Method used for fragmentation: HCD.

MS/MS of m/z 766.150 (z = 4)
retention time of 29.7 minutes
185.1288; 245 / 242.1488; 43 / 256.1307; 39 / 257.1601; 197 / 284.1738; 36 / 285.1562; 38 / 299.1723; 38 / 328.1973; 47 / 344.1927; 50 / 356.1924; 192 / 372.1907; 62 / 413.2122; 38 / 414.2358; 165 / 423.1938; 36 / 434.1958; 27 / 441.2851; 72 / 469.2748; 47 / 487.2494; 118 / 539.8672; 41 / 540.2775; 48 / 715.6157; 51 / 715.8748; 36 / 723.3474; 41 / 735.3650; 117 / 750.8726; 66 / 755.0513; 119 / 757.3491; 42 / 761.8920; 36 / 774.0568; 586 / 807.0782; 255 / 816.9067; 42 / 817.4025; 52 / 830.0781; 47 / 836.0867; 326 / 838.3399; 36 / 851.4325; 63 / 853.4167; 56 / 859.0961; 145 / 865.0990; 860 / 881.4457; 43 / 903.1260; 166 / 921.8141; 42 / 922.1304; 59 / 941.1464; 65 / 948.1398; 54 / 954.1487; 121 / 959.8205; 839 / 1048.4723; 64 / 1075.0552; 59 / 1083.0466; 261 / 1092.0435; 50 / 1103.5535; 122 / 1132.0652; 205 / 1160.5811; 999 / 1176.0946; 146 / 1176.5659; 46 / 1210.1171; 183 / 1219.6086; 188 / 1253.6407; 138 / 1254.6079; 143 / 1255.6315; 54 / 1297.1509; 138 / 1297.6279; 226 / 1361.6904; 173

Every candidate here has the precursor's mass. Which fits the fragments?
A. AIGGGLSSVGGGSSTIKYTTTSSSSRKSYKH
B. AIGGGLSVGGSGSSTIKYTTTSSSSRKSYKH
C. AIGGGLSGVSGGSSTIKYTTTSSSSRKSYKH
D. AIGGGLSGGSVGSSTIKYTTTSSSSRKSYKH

Best fit: A

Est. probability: 99%
Marked peaks: 284.17 -> y2, 540.28 -> y9++, 735.37 -> y13++, 816.91 -> y14++, 1075.06 -> y19++, 1103.55 -> y20++, 1132.07 -> y21++, 755.05 -> y21+++, 1160.58 -> y22++, 774.06 -> y22+++, 1210.12 -> y23++, 807.08 -> y23+++, 1253.64 -> y24++, 836.09 -> y24+++, 1297.15 -> y25++, 865.10 -> y25+++, 921.81 -> y27+++, 959.82 -> y29+++, 185.13 -> b2, 242.15 -> b3, 299.17 -> b4, 356.19 -> b5, 469.27 -> b6, 1255.63 -> b27-H2O++, 328.20 -> a5, 441.29 -> a6, 761.89 -> precursor-NH3++++, 285.16 -> internal-IGGG, 817.40 -> y14++ 13C